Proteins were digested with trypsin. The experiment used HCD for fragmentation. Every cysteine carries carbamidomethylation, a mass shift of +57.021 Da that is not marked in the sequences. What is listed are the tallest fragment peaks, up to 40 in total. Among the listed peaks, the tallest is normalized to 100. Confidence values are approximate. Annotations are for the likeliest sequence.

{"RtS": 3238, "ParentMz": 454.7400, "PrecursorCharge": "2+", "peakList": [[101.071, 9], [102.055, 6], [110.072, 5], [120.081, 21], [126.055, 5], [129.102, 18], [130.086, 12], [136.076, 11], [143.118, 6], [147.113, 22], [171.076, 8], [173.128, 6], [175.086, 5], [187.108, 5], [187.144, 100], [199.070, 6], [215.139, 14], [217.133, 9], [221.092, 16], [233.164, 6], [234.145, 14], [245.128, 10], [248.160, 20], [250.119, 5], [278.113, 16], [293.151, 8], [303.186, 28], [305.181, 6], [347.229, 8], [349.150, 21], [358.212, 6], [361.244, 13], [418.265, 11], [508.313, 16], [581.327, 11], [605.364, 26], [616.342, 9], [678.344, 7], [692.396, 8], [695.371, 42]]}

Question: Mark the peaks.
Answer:
303.186 → y5++
605.364 → y5
147.113 → y1
120.081 → immonium F
248.160 → y2
129.102 → y1-H2O
508.313 → y4
361.244 → y3
130.086 → y1-NH3
692.396 → y6
102.055 → a1
358.212 → int(PFL)
199.070 → b2-H2O

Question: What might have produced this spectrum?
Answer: ESSPFLTK (confidence 0.99)

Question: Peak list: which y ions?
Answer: y1, y2, y3, y4, y5 and y6.

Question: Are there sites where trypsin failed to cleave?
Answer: Missed sites: 0.

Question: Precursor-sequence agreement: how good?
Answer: The m/z calculates to 454.7398, so the error is +0.4 ppm.